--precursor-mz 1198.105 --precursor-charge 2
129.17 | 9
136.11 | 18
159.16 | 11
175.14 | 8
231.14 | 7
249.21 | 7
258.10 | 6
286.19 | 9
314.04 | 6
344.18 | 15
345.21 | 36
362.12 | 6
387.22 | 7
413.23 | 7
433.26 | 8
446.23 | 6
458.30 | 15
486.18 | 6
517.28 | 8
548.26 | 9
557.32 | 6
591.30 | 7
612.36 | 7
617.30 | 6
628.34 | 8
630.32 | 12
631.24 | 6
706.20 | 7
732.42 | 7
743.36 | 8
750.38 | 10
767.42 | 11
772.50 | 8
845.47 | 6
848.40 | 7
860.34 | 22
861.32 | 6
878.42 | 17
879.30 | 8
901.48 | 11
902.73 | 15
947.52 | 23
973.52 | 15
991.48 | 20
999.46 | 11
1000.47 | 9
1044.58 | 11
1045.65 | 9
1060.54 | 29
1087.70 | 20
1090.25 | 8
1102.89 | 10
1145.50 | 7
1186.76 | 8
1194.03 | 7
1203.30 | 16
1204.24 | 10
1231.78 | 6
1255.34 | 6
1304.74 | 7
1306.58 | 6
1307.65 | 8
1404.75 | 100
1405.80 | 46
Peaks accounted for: {"345.21": "y_3+", "458.30": "y_4+", "557.32": "y_5+", "772.50": "y_7+", "901.48": "y_8+", "1087.70": "y_10+", "1307.65": "y_12+", "1404.75": "y_13+", "249.21": "b_2+", "362.12": "b_3+", "433.26": "b_4+", "548.26": "b_5+", "750.38": "b_7+", "878.42": "b_8+", "991.48": "b_9+", "1145.50": "b_11+", "129.17": "y_1-H2O+", "344.18": "b_3-H2O+", "617.30": "b_6-H2O+", "732.42": "b_7-H2O+", "860.34": "b_8-H2O+", "973.52": "b_9-H2O+", "1060.54": "a_10+", "136.11": "Imm-Y", "879.30": "b_8+ M+1", "1405.80": "y_13+ M+1"}
Match: FTIADSDQLPGYSVETNVLPTK [99%]
Modifications: none
Chemical formula: C107H167N25O37
Calculated monoisotopic mass: 2394.1955 Da
Cleavages seen: 15 of 21
Source protein: Connector enhancer of kinase suppressor of ras 3 (Cnksr3, Q8BMA3)
Residues: 397-418
Protein's organism: Mus musculus
Order not shown by the fragments: F1-T2, S6-D7, S13-V14, T16-N17, P20-K22

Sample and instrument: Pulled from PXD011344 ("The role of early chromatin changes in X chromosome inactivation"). The sample is from Mus musculus. Sample conditions: strain: TX1072 female embryonic stem cell line or derived clone; material: embryonic stem cell nuclear extract; extract: anti-FLAG immunoprecipitation, on-bead digest. The proteins were cleaved with trypsin. Recorded with HCD fragmentation (instrument: Orbitrap Fusion). Expect fragment mass errors of up to 0.5 m/z.